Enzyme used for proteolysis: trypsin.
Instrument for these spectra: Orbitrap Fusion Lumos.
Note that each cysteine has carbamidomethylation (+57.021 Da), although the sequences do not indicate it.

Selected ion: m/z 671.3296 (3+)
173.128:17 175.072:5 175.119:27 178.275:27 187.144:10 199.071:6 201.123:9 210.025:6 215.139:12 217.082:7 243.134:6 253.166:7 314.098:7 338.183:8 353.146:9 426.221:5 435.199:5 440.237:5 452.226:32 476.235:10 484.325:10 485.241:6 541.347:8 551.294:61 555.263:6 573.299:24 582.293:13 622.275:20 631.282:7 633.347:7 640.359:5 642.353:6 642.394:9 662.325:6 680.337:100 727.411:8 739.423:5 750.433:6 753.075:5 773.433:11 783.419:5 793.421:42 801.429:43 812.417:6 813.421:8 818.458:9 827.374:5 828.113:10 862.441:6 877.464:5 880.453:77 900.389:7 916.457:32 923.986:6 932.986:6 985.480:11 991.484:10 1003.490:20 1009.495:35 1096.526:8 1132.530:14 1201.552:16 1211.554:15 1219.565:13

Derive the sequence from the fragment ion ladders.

The neutral mass of the precursor (m/z 671.3296, 3+) is 2010.967 Da.

y ladder from the C-terminus, baseline water + proton = 19.018:
y1 175.119: +156.101 = R
y2 338.183: +163.064 = Y
y3 452.226: +114.043 = N
y4 551.294: +99.068 = V
y5 680.337: +129.043 = E
y6 793.421: +113.084 = L/I
y7 880.453: +87.032 = S
y8 1009.495: +129.042 = E
y9 1096.526: +87.031 = S
y10 1211.554: +115.028 = perhaps D
The gap from the last y ion to the whole peptide (MH+) is 800.42, which corresponds to an unresolved gap

b series (read from the N-terminus; start 1.007, a proton):
b ion 484.325: +483.318 = an unresolved gap
b ion 541.347: +57.022 = G
b ion 801.429: +260.082 = a gap consistent with E + M
b ion 916.457: +115.028 = perhaps D
b ion 1003.490: +87.033 = S
b ion 1132.530: +129.040 = E
b ion 1219.565: +87.035 = S

From these steps alone: (483.318 Da)G(260.082 Da)(115.028 Da)SESLEVNYR. Mass does not tell L from I, so L stands for either.

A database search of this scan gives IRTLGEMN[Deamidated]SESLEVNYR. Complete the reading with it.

IRTL weighs 483.317, for the gap of 483.318.
EM weighs 260.083, for the gap of 260.082.
N[Deamidated] weighs 115.027, for the gap of 115.028.
Whole peptide: calculated 2010.968 Da, measured 2010.967.

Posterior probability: 0.99
Identified fragments: 173.128 -> internal SL-CO | 175.119 -> y1 | 187.144 -> internal TL-CO | 199.071 -> internal SE-H2O | 201.123 -> internal SL | 215.139 -> internal TL | 217.082 -> internal SE | 243.134 -> internal LE | 253.166 -> b2-NH3 | 338.183 -> y2 | 435.199 -> y3-NH3 | 452.226 -> y3 | 484.325 -> b4 | 541.347 -> b5 | 551.294 -> y4 | 662.325 -> y5-H2O | 680.337 -> y5 | 773.433 -> a7 | 783.419 -> b7-H2O | 793.421 -> y6 | 801.429 -> b7 | 862.441 -> y7-H2O | 880.453 -> y7 | 916.457 -> b8 | 985.480 -> b9-H2O | 991.484 -> y8-H2O | 1003.490 -> b9 | 1009.495 -> y8 | 1096.526 -> y9 | 1132.530 -> b10 | 1201.552 -> b11-H2O | 1211.554 -> y10 | 1219.565 -> b11